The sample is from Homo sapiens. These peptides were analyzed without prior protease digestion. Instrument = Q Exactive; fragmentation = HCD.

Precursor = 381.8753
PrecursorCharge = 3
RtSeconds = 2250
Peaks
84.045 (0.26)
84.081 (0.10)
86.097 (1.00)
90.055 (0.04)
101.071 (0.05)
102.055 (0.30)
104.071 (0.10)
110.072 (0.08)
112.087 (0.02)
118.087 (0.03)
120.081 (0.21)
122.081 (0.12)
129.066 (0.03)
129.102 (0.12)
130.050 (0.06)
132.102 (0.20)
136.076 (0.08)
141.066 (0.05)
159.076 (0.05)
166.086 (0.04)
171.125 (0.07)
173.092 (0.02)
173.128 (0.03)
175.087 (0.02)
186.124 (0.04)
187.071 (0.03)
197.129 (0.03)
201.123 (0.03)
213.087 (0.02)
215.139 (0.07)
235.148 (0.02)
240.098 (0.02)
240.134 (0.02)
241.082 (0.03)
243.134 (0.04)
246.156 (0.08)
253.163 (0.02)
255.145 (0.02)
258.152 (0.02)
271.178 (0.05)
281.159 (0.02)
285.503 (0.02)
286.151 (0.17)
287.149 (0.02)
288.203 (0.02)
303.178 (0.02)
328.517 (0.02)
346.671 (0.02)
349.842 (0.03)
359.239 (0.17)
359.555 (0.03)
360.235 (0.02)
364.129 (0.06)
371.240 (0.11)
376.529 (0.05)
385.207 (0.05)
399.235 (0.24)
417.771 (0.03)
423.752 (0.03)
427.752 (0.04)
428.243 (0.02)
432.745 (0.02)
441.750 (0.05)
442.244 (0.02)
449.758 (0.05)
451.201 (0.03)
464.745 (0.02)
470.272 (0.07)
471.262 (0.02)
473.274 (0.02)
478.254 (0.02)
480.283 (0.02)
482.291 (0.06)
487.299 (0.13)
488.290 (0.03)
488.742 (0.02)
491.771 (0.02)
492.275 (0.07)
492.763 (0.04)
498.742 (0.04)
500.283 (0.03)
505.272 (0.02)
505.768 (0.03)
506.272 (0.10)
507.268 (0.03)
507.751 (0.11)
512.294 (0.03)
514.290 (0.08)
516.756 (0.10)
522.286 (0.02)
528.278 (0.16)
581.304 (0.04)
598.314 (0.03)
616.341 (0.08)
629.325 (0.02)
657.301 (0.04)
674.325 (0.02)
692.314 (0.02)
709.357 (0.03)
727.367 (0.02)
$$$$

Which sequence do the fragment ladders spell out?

The precursor ion at m/z 381.8753 carries charge 3+, so its neutral mass is 1142.604 Da.

In the y series, reading runs from the C-terminus and begins at water plus a proton (19.018):
y1 90.055: +71.037 = A
y2 246.156: +156.101 = R
y3 359.239: +113.083 = L/I
y4 487.299: +128.060 = Q
y5 616.341: +129.042 = E
Between the last y ion and the whole peptide (MH+): 527.27 = residues not identified by this step

The b ladder begins at 1.007 (a proton) and is read from the N-terminus:
b2 286.151: +285.144 = a gap that may be E + R, or V + W (this step gives no order)
b3 399.235: +113.084 = L/I
b4 528.278: +129.043 = E

Together the steps give (285.144 Da)LEEQLRA, with each open stretch written as its mass. I and L are not distinguished.

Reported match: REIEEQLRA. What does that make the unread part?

285.144 = RE (calculated 285.144)
Its calculated mass is 1142.604 Da, and the precursor gives 1142.604.

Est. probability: 0.99
Fragment annotation: y1 +A at 90.055 | y2 +R at 246.156 | y3 +L at 359.239 | y4 +Q at 487.299 | y5 +E at 616.341 | b2 +RE at 286.151 | b3 +I at 399.235 | b4 +E at 528.278 | y4-NH3 at 470.272 | y6-H2O at 727.367 | a3 at 371.240 | a4 at 500.283 | imm(E-H2O) at 84.045 | imm(L/I) at 86.097 | imm(Q) at 101.071 | imm(E) at 102.055 | imm(R-NH3) at 112.087